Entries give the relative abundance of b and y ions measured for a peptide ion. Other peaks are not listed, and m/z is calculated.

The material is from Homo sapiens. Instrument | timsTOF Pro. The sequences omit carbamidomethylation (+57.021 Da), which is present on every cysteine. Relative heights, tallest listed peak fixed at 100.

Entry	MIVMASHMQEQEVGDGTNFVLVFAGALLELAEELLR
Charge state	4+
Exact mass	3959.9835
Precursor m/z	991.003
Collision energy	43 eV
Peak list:
  1544.868 [24] (y14)
  1514.680 [16] (b13)
  1415.612 [18] (b12)
  1326.763 [9] (y12)
  1286.569 [24] (b11)
  1209.068 [36] (b22++)
  1198.704 [11] (y10)
  1159.534 [29] (b21++)
  1158.510 [21] (b10)
  1102.992 [24] (b20++)
  1085.620 [33] (y9)
  1053.458 [31] (b19++)
  1029.468 [25] (b9)
  979.924 [17] (b18++)
  972.536 [100] (y8)
  922.902 [40] (b17++)
  901.409 [29] (b8)
  872.379 [38] (b16++)
  843.868 [45] (b15++)
  843.493 [81] (y7)
  786.354 [44] (b14++)
  772.938 [36] (y14++)
  770.369 [13] (b7)
  757.844 [38] (b13++)
  730.409 [62] (y6)
  708.309 [41] (b12++)
  699.404 [61] (y13++)
  659.372 [77] (y5)
  643.788 [33] (b11++)
  599.856 [48] (y10++)
  579.759 [54] (b10++)
  546.278 [40] (b5)
  543.314 [54] (y9++)
  530.330 [29] (y4)
  515.238 [34] (b9++)
  475.241 [33] (b4)
  401.287 [34] (y3)
  344.200 [57] (b3)
  288.203 [68] (y2)
  245.132 [24] (b2)
$$$$

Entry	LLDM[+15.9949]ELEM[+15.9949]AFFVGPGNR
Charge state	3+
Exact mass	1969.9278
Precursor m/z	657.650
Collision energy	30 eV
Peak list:
  1007.442 [81] (b8)
  893.463 [100] (y8)
  860.407 [69] (b7)
  746.394 [62] (y7)
  618.280 [85] (b5)
  599.326 [54] (y6)
  500.258 [96] (y5)
  489.238 [79] (b4)
  443.236 [54] (y4)
$$$$

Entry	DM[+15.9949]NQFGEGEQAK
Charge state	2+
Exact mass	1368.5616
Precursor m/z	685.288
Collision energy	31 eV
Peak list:
  1107.506 [16] (y10)
  1024.368 [21] (b9)
  993.464 [48] (y9)
  865.405 [48] (y8)
  838.304 [64] (b7)
  718.337 [40] (y7)
  709.261 [31] (b6)
  661.315 [22] (y6)
  652.240 [48] (b5)
  532.273 [40] (y5)
  505.171 [100] (b4)
  475.251 [39] (y4)
  377.113 [29] (b3)
  346.208 [57] (y3)
  263.070 [41] (b2)
  218.150 [58] (y2)
$$$$